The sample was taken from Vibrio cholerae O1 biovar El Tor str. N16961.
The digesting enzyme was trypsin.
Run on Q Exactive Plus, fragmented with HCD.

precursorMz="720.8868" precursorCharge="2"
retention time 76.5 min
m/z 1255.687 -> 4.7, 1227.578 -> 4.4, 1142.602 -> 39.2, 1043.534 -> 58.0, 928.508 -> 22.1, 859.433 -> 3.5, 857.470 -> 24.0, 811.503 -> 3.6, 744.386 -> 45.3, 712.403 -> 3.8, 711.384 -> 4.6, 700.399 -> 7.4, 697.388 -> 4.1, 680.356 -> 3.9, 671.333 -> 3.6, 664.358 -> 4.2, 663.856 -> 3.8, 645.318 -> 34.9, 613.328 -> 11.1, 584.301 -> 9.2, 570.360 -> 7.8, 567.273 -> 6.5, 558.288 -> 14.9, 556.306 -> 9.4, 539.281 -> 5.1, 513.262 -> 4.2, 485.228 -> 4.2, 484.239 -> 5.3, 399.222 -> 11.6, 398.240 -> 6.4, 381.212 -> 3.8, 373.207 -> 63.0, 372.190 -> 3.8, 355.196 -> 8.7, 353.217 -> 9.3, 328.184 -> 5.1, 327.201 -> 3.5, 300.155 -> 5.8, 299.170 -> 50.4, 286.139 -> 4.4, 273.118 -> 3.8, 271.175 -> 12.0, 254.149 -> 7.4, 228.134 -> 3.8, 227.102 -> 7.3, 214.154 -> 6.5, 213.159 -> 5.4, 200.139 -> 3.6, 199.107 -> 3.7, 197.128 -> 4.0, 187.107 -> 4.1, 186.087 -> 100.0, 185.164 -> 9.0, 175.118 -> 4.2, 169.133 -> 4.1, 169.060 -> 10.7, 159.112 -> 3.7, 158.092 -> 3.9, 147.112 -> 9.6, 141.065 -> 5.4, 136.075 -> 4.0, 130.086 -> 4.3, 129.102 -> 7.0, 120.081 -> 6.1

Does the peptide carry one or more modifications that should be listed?
No modifications to list.

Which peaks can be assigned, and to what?
y(1) +K 147.112
y(3) +PE 373.207
y(5) +GQ 558.288
y(6) +S 645.318
y(7) +V 744.386
y(8) +I 857.470
y(9) +A 928.508
y(10) +D 1043.534
y(11) +V 1142.602
y(12) +I 1255.687
b(2) +AN 186.087
b(3) +I 299.170
b(4) +V 398.240
b(5) +D 513.262
b(6) +A 584.301
b(7) +I 697.388
y(1)-H2O 129.102
y(1)-NH3 130.086
y(3)-H2O 355.196
y(4)-NH3 484.239
b(2)-NH3 169.060
b(4)-NH3 381.212
b(6)-NH3 567.273
b(7)-NH3 680.356
a(2) 158.092
a(3) 271.175
a(6) 556.306
internal VS-CO 159.112
internal IV-CO 185.164
internal VS 187.107
internal PE-CO 199.107
internal NI-CO 200.139
internal IV 213.159
internal PE 227.102
internal NI 228.134
internal SGQ 273.118
internal VDA 286.139
internal DAI 300.155
internal NIV 327.201
internal IVD 328.184
internal VSGQ 372.190
internal IVDA 399.222

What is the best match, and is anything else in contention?
ANIVDAIVSGQPEK (confidence 99%)

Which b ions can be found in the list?
b2, b3, b4, b5, b6 and b7.

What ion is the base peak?
The peak at m/z 186.087 is the ion b(2), which here means the first 2 residues (AN), charge 1+.

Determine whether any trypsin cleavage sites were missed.
Zero.

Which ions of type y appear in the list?
y1, y3, y5, y6, y7, y8, y9, y10, y11 and y12.